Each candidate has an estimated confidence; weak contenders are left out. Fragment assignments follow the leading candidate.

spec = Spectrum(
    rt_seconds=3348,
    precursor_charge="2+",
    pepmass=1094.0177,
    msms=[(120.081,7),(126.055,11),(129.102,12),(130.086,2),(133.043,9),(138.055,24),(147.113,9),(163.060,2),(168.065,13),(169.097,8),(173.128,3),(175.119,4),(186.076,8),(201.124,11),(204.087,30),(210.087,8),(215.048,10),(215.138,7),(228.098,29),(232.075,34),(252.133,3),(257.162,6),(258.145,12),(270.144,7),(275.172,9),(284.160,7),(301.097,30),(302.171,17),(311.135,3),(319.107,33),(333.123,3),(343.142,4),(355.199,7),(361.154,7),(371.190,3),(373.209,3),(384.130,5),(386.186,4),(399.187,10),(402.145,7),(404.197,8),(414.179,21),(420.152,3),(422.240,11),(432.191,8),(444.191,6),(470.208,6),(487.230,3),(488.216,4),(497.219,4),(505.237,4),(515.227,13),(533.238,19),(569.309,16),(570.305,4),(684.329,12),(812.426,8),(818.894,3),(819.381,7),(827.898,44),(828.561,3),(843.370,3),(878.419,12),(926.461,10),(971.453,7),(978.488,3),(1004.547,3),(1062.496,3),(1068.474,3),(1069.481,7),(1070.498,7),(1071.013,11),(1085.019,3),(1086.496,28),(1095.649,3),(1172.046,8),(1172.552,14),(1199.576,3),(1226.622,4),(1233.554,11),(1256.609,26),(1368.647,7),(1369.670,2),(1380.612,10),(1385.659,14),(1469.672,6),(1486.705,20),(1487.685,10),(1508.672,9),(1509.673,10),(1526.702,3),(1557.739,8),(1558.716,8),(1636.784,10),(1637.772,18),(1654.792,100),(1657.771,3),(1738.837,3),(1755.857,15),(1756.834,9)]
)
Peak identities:
y1	147.113
y2	275.172
y3	422.240
y4	569.309
y5	684.329
y6	812.426
y8	1086.496
y9	1199.576
y10	1256.609
y11	1385.659
y12	1486.705
y13	1557.739
y14	1654.792
y14++	827.898
y15	1755.857
y15++	878.419
y17++	978.488
b2	232.075
b3	319.107
b4	432.191
b5	533.238
y1-H2O	129.102
y1-NH3	130.086
y2-H2O	257.162
y2-NH3	258.145
y8-NH3	1069.481
y12-NH3	1469.672
y14-H2O	1636.784
y14-NH3	1637.772
y14-H2O++	818.894
y14-NH3++	819.381
b3-H2O	301.097
b4-H2O	414.179
b5-H2O	515.227
a4	404.197
precursor-H2O++	1085.019
PA internal	169.097
SL-CO internal	173.128
SL internal	201.124
LT internal	215.138
TPA-H2O internal	252.133
TPA internal	270.144
SLT-H2O internal	284.160
SLT internal	302.171
C[Carbamidomethyl]SL-H2O internal	343.142
C[Carbamidomethyl]SL internal	361.154
TPAT internal	371.190
PATE internal	399.187
NKDF internal	505.237
imm(F)	120.081
imm(C(cam))	133.043
Sequences that fit:
- AC[Carbamidomethyl]SLTPATEGLC[Carbamidomethyl]NKDFFQK (0.99)
Mods: carbamidomethylation on C2 and carbamidomethylation on C12
Elemental formula: C94H147N25O31S2
Backbone bonds with an ion: 16 of 18
Protein match: Glyoxylate reductase/hydroxypyruvate reductase (GRHPR, Q9UBQ7)
Organism: Homo sapiens
Order not fixed by the main ion series: A1-C2, C12-N13

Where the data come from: Taxonomy: Homo sapiens. Sample conditions: material: liver tissue; method: LC-MS/MS, Q Exactive HF. Precursors were fragmented using HCD.